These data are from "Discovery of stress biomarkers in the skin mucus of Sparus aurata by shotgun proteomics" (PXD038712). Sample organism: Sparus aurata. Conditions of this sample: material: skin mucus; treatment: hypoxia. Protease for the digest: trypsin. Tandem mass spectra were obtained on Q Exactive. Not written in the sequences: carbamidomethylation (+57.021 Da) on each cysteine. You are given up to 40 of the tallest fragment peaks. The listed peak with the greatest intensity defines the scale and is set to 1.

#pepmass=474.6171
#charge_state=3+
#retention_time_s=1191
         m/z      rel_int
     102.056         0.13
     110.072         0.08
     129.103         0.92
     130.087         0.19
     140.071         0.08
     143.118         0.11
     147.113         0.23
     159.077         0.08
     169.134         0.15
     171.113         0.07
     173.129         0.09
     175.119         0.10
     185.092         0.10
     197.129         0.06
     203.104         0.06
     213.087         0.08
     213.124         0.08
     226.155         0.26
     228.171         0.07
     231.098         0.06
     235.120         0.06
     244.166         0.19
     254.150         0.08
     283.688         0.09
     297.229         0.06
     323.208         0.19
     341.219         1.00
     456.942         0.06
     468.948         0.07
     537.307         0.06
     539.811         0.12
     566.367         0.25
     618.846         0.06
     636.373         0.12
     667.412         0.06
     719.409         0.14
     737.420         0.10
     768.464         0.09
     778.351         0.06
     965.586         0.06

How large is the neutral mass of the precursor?
The calculation (m/z − 1.00728) × 3 returns 1420.829 Da.

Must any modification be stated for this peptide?
Negative.

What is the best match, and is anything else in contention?
ETVKPVTTPKPPK, probability 99%

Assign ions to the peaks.
ion	m/z
y1 +K	147.113
y2 +P	244.166
y3 +P	341.219
y3^2	171.113
y5 +PK	566.367
y5^2	283.688
y6 +T	667.412
y7 +T	768.464
b2 +ET	231.098
y1-H2O	129.103
y1-NH3	130.087
y2-H2O	226.155
y3-H2O	323.208
b2-H2O	213.087
b5-H2O	537.307
b6-H2O	636.373
b7-H2O	737.420
a1	102.056
a2	203.104
internal PV-CO	169.134
internal PV	197.129
internal VK	228.171

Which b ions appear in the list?
b2.